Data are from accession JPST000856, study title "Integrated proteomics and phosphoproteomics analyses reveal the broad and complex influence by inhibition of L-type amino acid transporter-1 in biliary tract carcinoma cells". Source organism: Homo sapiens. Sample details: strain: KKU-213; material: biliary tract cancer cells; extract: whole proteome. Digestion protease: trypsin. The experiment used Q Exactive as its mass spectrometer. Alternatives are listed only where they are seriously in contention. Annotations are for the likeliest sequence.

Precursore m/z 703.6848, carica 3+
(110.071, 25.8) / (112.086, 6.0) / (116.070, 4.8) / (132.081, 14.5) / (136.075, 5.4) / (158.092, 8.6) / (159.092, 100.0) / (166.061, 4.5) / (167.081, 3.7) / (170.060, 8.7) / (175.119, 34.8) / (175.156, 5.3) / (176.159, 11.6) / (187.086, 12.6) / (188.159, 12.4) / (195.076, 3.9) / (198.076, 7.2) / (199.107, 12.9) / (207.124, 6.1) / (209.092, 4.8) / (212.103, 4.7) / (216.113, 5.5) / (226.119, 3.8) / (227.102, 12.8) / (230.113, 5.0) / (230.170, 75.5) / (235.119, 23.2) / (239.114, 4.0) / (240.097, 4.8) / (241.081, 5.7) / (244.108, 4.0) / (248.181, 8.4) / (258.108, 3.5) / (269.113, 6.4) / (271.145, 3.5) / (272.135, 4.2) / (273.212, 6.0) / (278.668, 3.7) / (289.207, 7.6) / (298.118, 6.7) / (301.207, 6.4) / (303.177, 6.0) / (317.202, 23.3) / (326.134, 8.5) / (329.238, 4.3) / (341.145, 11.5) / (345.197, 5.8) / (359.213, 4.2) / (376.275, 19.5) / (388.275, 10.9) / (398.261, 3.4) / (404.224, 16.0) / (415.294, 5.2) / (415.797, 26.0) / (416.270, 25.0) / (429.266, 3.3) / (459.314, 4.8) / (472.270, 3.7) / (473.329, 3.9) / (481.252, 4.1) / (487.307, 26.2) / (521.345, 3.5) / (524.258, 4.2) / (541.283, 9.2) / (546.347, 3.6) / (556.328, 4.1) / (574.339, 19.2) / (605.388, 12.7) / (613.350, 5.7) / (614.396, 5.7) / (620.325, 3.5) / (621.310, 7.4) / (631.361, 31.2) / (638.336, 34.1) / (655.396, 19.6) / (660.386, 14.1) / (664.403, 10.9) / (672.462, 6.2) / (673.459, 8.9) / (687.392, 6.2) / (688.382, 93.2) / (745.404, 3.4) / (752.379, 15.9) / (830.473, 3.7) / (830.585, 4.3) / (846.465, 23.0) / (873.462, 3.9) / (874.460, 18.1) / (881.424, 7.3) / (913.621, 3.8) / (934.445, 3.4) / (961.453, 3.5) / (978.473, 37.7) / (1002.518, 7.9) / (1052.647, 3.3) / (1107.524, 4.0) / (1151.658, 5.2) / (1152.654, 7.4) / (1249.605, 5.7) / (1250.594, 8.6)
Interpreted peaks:
| m/z | ion |
|---|---|
| 159.09 | W immonium |
| 688.38 | b_6 |
| 230.17 | intact tag |
| 978.47 | y_8 |
| 175.12 | y_1 |
| 638.34 | y_5 |
| 631.36 | b_5 |
| 487.31 | b_3 |
| 110.07 | H immonium |
| 416.27 | b_2 |
| 317.20 | b_1 |
| 235.12 | int(PH) |
| 846.47 | a_7 |
| 574.34 | b_4 |
| 874.46 | b_7 |
| 404.22 | y_3 |
| 752.38 | y_6 |
| 660.39 | a_6 |
| 199.11 | int(EP-CO) |
| 227.10 | int(EP) |
| 341.15 | int(PEN) |
| 388.28 | a_2 |
| 541.28 | y_4 |
| 158.09 | y_1-NH3 |
| 1002.52 | b_8 |
| 289.21 | a_1 |
| 621.31 | y_5-NH3 |
| 881.42 | y_7 |
| 207.12 | int(PH-CO) |
| 112.09 | R-NH3 immonium |
| 303.18 | y_2 |
| 613.35 | b_5-H2O |
| 216.11 | int(GW-CO) |
| 230.11 | int(TQ) |
| 209.09 | int(EP-H2O) |
| 459.31 | a_3 |
| 240.10 | int(QE-H2O) |
| 212.10 | int(NP) |
| 524.26 | y_4-NH3 |
| 556.33 | b_4-H2O |
| 1107.52 | y_9 |
| 239.11 | int(HT) |
| 244.11 | int(GW) |
| 546.35 | a_4 |
| 961.45 | y_8-NH3 |
| 620.33 | y_5-H2O |
| 271.15 | y_4^2 |
| 258.11 | int(QE) |
| 398.26 | b_2-H2O |
Possible peptides:
1) [TMT6plex]-SVASGGWQEPENPHTQR, secure, 99%
Molecular formula: C87[13C]4H138N27[15N]O30
Theoretical neutral mass: 2108.0238 Da
Precursor mass error: +4.1 ppm
Intensity explained: 70%
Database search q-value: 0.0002
Stretches of unproven order: none